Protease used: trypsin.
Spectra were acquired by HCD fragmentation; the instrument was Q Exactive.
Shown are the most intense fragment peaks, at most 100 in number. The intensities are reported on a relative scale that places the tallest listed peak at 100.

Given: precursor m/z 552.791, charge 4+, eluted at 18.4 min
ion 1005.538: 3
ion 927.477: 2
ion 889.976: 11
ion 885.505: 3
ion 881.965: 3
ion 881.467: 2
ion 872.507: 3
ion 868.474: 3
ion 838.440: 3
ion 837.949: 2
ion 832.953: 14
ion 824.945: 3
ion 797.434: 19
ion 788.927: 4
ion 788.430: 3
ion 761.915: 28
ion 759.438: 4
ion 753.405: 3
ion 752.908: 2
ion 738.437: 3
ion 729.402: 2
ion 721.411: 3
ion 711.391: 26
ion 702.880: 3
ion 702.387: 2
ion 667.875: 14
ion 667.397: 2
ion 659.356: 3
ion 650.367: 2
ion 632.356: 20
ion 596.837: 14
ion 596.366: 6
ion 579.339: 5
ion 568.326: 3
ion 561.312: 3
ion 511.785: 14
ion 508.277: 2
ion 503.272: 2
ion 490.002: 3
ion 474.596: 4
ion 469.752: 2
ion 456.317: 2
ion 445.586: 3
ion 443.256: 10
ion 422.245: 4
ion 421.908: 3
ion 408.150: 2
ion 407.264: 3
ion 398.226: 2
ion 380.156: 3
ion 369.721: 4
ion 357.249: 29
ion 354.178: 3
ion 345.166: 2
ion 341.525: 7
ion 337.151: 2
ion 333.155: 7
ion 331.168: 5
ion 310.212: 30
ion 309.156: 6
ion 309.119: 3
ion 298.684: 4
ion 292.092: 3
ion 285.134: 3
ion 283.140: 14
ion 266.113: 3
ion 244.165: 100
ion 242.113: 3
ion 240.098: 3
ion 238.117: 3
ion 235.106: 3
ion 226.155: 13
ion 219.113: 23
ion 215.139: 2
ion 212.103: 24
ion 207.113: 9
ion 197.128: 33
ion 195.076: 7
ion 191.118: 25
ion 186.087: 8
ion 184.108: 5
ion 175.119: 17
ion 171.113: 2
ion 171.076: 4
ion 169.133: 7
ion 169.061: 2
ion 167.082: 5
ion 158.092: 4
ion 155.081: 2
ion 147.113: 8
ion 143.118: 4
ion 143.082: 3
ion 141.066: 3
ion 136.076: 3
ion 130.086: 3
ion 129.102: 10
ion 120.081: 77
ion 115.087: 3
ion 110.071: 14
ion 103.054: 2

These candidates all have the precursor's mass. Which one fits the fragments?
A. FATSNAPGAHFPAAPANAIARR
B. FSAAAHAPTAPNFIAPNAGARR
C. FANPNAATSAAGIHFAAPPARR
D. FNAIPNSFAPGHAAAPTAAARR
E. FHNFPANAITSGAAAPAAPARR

FANPNAATSAAGIHFAAPPARR, listed as C.

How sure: 0.99
Assignments:
- imm(H), 110.071
- internal AA-CO, 115.087
- imm(F), 120.081
- internal AA, 143.082
- internal GI-CO, 143.118
- y1-NH3, 158.092
- internal GI, 171.113
- y1, 175.119
- internal NP-CO, 184.108
- internal AN, 186.087
- a2, 191.118
- internal NP, 212.103
- b2, 219.113
- internal ANP, 283.140
- internal HF, 285.134
- y5 2+, 298.684
- b3, 333.155
- y9 3+, 341.525
- internal PNAA, 354.178
- y7 2+, 369.721
- y11 3+, 398.226
- y12 3+, 421.908
- y12 3+ M+1, 422.245
- y8 2+, 443.256
- y13 3+, 445.586
- y19 4+, 469.752
- y14 3+, 474.596
- y9-NH3 2+, 503.272
- y15 3+, 508.277
- y9 2+, 511.785
- y10 2+, 568.326
- y5-NH3, 579.339
- y5, 596.366
- y11 2+, 596.837
- y12 2+, 632.356
- y6-NH3, 650.367
- y13-NH3 2+, 659.356
- y6, 667.397
- y13 2+, 667.875
- y14-H2O 2+, 702.387
- y14-NH3 2+, 702.880
- y14 2+, 711.391
- y7-NH3, 721.411
- y7, 738.437
- y15-H2O 2+, 752.908
- y15-NH3 2+, 753.405
- y15 2+, 761.915
- y16-H2O 2+, 788.430
- y16-NH3 2+, 788.927
- y16 2+, 797.434
- y17 2+, 832.953
- y8-NH3, 868.474
- y18-NH3 2+, 881.467
- y18-NH3 2+ M+1, 881.965
- y8, 885.505
- y18 2+, 889.976
- y9-NH3, 1005.538